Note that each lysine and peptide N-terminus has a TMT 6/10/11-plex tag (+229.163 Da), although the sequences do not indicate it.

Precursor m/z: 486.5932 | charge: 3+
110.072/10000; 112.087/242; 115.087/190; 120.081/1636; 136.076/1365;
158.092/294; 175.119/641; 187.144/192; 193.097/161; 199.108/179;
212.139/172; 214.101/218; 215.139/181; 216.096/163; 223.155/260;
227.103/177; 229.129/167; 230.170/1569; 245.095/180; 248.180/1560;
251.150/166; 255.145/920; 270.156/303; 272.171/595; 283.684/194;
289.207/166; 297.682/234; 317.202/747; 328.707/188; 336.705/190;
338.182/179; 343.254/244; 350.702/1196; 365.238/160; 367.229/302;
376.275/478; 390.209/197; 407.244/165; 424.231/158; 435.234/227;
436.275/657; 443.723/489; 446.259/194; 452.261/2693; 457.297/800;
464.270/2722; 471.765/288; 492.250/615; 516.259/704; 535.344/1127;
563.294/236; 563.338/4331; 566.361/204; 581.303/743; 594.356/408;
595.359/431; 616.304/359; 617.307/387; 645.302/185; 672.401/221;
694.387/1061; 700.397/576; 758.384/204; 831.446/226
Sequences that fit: {"SFVHLEPM(+15.99)PR": "99%"}
Modified residues: oxidation on M8; Formula: C63[13C]4H105N16[15N]O17S; Share of listed intensity explained: 76%; Organism: Equus caballus; Order taken from the database: P7-M8
Labelled peaks: 110.072 immonium H | 112.087 immonium R-NH3 | 120.081 immonium F | 158.092 y1-NH3 | 175.119 y1 | 199.108 int. EP-CO | 223.155 int. HL-CO | 227.103 int. EP | 230.170 tag ion | 245.095 int. PM(+15.99) | 251.150 int. HL | 255.145 y2-NH3 | 272.171 y2 | 289.207 a1 | 317.202 b1 | 350.702 b4^2+ | 407.244 b5^2+ | 436.275 a2 | 446.259 b2-H2O | 452.261 y4-CH4SO | 464.270 b2 | 471.765 b6^2+ | 516.259 y4 | 535.344 a3 | 563.338 b3 | 581.303 y5-CH4SO | 645.302 y5 | 672.401 a4 | 694.387 y6-CH4SO | 700.397 b4 | 758.384 y6 | 831.446 y7-CH4SO

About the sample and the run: Organism of origin: Equus caballus. The study asks which molecular changes drive myofibrillar myopathy (MFM) in Warmblood horses. Gluteus medius biopsies from 5 MFM and 4 control Warmblood horses were profiled by TMT10 quantitative proteomics alongside a separate mRNA-seq dataset. The sample: strain: Warmblood; material: gluteus medius muscle; mixed groups: myofibrillar myopathy and control horses in one TMT10 set; extract: RIPA buffer protein extract, tryptic peptides. The sample was digested using trypsin. Instrument | Q Exactive HF.